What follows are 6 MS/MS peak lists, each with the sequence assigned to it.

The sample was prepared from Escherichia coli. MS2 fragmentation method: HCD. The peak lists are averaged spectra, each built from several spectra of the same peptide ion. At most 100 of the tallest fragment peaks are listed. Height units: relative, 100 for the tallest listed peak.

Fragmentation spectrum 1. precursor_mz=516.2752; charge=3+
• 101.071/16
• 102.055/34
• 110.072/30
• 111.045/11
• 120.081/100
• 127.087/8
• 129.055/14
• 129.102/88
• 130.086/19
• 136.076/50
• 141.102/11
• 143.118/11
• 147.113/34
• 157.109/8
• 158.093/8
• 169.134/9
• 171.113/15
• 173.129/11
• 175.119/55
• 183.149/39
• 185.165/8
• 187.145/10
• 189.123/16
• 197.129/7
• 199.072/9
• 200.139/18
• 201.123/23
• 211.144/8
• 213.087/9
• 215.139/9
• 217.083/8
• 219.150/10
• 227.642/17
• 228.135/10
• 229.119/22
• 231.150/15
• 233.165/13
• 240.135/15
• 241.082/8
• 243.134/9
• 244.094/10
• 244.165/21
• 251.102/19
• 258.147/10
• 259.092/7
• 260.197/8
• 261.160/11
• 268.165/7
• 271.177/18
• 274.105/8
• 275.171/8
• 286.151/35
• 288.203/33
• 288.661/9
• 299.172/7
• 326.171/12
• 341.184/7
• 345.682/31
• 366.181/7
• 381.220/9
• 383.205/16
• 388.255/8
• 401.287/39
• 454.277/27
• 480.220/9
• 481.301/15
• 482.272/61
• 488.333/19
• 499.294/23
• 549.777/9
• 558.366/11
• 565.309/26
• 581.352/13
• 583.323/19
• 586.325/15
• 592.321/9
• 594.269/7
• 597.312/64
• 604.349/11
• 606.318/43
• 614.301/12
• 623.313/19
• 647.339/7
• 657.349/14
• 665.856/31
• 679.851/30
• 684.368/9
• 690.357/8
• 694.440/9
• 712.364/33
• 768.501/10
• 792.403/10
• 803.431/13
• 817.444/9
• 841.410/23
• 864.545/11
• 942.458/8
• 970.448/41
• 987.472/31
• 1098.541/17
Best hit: REPVTEEEKLFVA, probability 99%
Chemical formula: C69H111N17O23 | Organism: Escherichia coli
Peak annotations:
* 102.055 = immonium E
* 120.081 = immonium F
* 171.113 = y2-H2O
* 189.123 = y2
* 286.151 = b2
* 326.171 = internal-EPV
* 366.181 = b3-NH3
* 383.205 = b3
* 454.277 = a4
* 482.272 = b4
* 549.777 = b9^2
* 565.309 = b5-H2O
* 583.323 = b5
* 597.312 = b10-H2O^2
* 606.318 = b10^2
* 679.851 = b11^2
* 684.368 = a6
* 712.364 = b6
* 817.444 = y7-H2O
* 841.410 = b7
* 942.458 = a8
* 970.448 = b8
* 1098.541 = b9

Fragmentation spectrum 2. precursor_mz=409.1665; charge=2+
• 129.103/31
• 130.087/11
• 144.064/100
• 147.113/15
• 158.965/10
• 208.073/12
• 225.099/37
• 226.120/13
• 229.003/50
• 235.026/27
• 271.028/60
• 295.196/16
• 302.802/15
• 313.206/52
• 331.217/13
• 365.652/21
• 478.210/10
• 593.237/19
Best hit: SHDC[Carbamidomethyl]GNK, probability 99%
Chemical formula: C30H48N12O13S | Organism: Escherichia coli
Peak annotations:
* 129.103 = y1-H2O
* 130.087 = y1-NH3
* 147.113 = y1
* 225.099 = b2
* 365.652 = y6^2
* 478.210 = y4
* 593.237 = y5

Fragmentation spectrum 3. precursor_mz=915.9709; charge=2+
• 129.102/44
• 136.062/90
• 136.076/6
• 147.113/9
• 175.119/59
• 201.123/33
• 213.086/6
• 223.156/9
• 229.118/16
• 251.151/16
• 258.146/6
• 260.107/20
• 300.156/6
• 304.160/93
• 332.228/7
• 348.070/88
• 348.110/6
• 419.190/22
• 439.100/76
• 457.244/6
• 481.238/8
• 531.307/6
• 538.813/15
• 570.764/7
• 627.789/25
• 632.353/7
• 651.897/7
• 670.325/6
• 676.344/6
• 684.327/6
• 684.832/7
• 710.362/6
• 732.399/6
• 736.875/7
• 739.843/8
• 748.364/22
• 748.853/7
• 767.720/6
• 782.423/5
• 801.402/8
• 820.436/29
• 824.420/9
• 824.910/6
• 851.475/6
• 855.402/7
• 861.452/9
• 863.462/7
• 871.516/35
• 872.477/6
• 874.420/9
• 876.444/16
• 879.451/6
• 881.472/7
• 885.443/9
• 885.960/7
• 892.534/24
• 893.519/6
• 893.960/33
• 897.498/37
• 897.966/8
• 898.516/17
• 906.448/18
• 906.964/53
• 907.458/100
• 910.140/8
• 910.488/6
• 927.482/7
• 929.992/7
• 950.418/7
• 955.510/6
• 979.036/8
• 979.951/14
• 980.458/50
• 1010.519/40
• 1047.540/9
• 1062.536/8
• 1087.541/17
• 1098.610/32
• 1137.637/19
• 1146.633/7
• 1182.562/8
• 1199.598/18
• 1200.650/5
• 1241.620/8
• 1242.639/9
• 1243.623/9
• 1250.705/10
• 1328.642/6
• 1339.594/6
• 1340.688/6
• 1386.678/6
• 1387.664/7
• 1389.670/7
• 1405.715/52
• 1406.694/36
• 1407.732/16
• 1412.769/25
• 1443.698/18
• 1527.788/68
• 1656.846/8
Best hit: RGFAVTPPELTKDDER, probability 90%
Chemical formula: C79H127N23O27 | Organism: Escherichia coli
Peak annotations:
* 175.119 = y1
* 304.160 = y2
* 419.190 = y3
* 531.307 = b5
* 632.353 = b6
* 876.444 = y7
* 906.964 = p-H2O^2
* 907.458 = p-NH3^2
* 955.510 = b9
* 1182.562 = y10-NH3
* 1199.598 = y10
* 1412.769 = b13
* 1527.788 = b14
* 1656.846 = b15

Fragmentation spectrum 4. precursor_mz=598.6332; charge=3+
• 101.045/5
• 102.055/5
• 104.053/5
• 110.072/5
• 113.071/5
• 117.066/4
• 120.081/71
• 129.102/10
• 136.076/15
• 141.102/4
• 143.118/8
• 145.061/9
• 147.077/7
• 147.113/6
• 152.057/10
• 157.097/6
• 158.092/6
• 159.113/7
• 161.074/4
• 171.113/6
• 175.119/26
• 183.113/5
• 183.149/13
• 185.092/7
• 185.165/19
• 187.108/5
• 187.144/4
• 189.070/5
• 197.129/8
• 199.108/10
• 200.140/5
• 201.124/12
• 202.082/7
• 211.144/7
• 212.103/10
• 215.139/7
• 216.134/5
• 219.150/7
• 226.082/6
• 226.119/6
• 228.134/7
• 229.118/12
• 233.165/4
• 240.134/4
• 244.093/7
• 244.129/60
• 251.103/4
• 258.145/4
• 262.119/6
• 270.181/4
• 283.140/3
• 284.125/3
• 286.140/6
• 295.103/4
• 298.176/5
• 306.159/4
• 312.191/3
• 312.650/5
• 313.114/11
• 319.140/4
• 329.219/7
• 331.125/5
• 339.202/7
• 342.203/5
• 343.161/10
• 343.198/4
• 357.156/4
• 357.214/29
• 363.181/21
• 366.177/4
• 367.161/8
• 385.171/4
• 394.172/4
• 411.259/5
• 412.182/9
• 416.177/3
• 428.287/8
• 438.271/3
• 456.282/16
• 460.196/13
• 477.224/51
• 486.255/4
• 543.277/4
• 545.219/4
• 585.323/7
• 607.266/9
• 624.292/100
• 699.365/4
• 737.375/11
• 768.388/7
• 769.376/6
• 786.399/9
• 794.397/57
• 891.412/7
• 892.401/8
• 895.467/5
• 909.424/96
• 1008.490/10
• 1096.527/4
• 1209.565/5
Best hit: SGVLVENSVDGLFNGMR, probability 99%
Chemical formula: C76H124N22O26S
Peak annotations:
* 102.055 = immonium E
* 104.053 = immonium M
* 117.066 = a2
* 120.081 = immonium F
* 129.102 = internal-GV-CO
* 143.118 = internal-GL-CO
* 145.061 = b2
* 157.097 = internal-GV
* 158.092 = y1-NH3
* 159.113 = internal-SV-CO
* 161.074 = internal-GM-CO
* 171.113 = internal-GL
* 175.119 = y1
* 187.108 = internal-SV
* 189.070 = internal-GM
* 201.124 = internal-VE-CO
* 202.082 = internal-NS
* 216.134 = a3
* 226.082 = internal-EN-H2O
* 226.119 = b3-H2O
* 229.118 = internal-VE
* 244.093 = internal-EN
* 244.129 = b3
* 262.119 = internal-FN
* 270.181 = internal-GVL
* 286.140 = internal-DGL
* 306.159 = y2
* 312.650 = y5^2
* 313.114 = internal-ENS-H2O
* 319.140 = internal-FNG
* 329.219 = a4
* 331.125 = internal-ENS
* 339.202 = b4-H2O
* 342.203 = internal-LVE
* 343.161 = internal-VEN
* 357.214 = b4
* 363.181 = y3
* 416.177 = internal-NSVD
* 428.287 = a5
* 438.271 = b5-H2O
* 456.282 = b5
* 460.196 = y4-NH3
* 477.224 = y4
* 585.323 = b6
* 607.266 = y5-NH3
* 624.292 = y5
* 699.365 = b7
* 737.375 = y6
* 768.388 = b8-H2O
* 769.376 = b8-NH3
* 786.399 = b8
* 794.397 = y7
* 891.412 = y8-H2O
* 892.401 = y8-NH3
* 909.424 = y8
* 1008.490 = y9
* 1209.565 = y11

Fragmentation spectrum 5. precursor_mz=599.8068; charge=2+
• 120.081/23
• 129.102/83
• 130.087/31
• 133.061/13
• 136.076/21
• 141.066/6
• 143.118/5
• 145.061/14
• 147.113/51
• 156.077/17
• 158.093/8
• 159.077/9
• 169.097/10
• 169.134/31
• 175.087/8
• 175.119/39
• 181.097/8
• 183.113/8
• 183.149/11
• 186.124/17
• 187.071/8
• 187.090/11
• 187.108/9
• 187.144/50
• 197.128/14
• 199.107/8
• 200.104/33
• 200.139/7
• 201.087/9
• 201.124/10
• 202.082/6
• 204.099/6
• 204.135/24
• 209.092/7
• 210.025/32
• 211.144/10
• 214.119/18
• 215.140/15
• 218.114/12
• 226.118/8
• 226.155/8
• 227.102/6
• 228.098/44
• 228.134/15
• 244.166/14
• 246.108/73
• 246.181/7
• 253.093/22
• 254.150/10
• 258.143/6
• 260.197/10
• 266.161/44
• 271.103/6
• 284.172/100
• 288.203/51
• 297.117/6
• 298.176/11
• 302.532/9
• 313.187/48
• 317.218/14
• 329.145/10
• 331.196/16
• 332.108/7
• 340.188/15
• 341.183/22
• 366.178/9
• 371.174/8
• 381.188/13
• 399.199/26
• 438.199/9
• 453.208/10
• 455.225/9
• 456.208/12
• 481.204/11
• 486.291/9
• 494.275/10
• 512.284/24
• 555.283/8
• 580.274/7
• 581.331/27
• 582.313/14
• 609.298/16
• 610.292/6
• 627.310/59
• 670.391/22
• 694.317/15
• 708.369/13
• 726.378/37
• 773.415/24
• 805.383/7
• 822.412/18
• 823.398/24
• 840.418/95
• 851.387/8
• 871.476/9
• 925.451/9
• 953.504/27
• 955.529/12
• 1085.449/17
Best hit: SGTINVDIDHK, probability 99%
Chemical formula: C50H83N15O19 | Organism: Escherichia coli
Peak annotations:
* 129.102 = y1-H2O
* 130.087 = y1-NH3
* 145.061 = b2
* 147.113 = y1
* 218.114 = a3
* 228.098 = b3-H2O
* 246.108 = b3
* 266.161 = y2-H2O
* 284.172 = y2
* 329.145 = internal-NVD
* 341.183 = b4-H2O
* 366.178 = internal-IDH
* 381.188 = y3-H2O
* 399.199 = y3
* 455.225 = b5-H2O
* 456.208 = b5-NH3
* 481.204 = internal-DIDH
* 494.275 = y4-H2O
* 512.284 = y4
* 555.283 = b6-NH3
* 609.298 = y5-H2O
* 610.292 = y5-H2O 13C
* 627.310 = y5
* 708.369 = y6-H2O
* 726.378 = y6
* 822.412 = y7-H2O
* 823.398 = y7-NH3
* 840.418 = y7
* 953.504 = y8

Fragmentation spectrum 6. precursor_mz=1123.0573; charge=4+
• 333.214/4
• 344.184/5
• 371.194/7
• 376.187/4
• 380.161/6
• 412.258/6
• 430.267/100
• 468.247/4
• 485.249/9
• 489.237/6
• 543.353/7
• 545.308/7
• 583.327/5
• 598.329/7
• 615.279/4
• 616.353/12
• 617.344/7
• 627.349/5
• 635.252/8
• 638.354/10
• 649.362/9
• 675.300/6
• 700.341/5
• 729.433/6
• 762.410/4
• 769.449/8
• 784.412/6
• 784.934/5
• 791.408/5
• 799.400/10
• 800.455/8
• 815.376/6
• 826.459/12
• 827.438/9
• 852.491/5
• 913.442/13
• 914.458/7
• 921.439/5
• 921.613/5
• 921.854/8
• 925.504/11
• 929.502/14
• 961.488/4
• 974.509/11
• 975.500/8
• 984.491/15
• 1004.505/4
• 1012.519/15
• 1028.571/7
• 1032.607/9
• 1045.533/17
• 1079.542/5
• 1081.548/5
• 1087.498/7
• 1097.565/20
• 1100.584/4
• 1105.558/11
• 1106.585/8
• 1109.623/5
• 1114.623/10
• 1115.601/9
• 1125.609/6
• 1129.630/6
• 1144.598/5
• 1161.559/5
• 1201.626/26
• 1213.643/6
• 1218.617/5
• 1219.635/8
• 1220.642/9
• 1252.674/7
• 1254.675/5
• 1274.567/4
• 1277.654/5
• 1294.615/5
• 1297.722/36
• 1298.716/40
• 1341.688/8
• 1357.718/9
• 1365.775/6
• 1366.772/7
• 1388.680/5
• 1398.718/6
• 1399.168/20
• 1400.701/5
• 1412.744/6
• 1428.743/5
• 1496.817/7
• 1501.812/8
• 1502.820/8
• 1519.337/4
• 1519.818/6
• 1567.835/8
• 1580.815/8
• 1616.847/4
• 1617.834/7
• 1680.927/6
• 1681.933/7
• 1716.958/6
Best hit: SLADVLGIKPEEIMAIGDQ[Deamidated]EN[Deamidated]DIAMIEYAGVGVAMDNAIPSVK, probability 85%
Chemical formula: C195H318N46O68S3 | Organism: Escherichia coli
Peak annotations:
* 333.214 = y3
* 412.258 = y4-H2O
* 430.267 = y4
* 468.247 = b5-H2O
* 543.353 = y5
* 638.354 = b7-H2O
* 769.449 = b8
* 784.412 = b15^2
* 974.509 = y9
* 975.500 = y9 13C
* 1045.533 = y10
* 1106.585 = b11-NH3
* 1144.598 = y11
* 1201.626 = y12
* 1218.617 = b23-H2O^2
* 1252.674 = b12
* 1357.718 = y14
* 1365.775 = b13
* 1366.772 = b13 13C
* 1428.743 = y15
* 1496.817 = b14
* 1567.835 = b15
* 1680.927 = b16
* 1681.933 = b16 13C